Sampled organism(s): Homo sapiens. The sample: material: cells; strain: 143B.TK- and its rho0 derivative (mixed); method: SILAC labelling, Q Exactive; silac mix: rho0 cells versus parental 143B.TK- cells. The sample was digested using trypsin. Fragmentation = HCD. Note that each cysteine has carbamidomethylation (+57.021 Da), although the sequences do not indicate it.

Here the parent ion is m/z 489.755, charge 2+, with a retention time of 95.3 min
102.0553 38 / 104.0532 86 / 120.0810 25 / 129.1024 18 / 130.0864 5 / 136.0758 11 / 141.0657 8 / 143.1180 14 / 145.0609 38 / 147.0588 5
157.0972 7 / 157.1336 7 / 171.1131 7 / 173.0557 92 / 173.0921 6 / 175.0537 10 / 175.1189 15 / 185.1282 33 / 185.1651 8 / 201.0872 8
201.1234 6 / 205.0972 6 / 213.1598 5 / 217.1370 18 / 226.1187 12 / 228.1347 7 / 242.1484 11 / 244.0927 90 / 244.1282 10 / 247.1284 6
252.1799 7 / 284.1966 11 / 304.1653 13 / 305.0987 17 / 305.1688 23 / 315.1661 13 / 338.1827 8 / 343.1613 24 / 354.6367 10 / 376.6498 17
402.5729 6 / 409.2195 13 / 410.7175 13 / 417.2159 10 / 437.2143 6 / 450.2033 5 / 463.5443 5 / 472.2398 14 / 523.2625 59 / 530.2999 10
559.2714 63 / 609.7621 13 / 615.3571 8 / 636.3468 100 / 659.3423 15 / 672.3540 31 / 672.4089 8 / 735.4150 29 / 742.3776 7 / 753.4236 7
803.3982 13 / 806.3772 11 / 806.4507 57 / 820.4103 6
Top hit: (carb)-EAVLNAYR
Match probability: 99%
Modifications: carbamylation on the N-terminus
Elemental formula: C42H67N13O14
Backbone bonds with an ion: 7 of 7
From protein: Condensin complex subunit 1 (NCAPD2, Q15021)
Protein positions: 691-698
Taxon: Homo sapiens
Measured neutral mass: 977.495 Da
Stretches of unproven order: none
Annotation:
imm. E	102.0553
imm. Y	136.0758
internal AV-CO	143.1180
a1	145.0609
internal AV	171.1131
b1	173.0557
y1	175.1189
internal VL-CO	185.1651
internal VL	213.1598
internal LN	228.1347
b2	244.0927
internal AVL	284.1966
a3	315.1661
y2	338.1827
b3	343.1613
y3	409.2195
y4	523.2625
y5	636.3468
y6	735.4150
y7	806.4507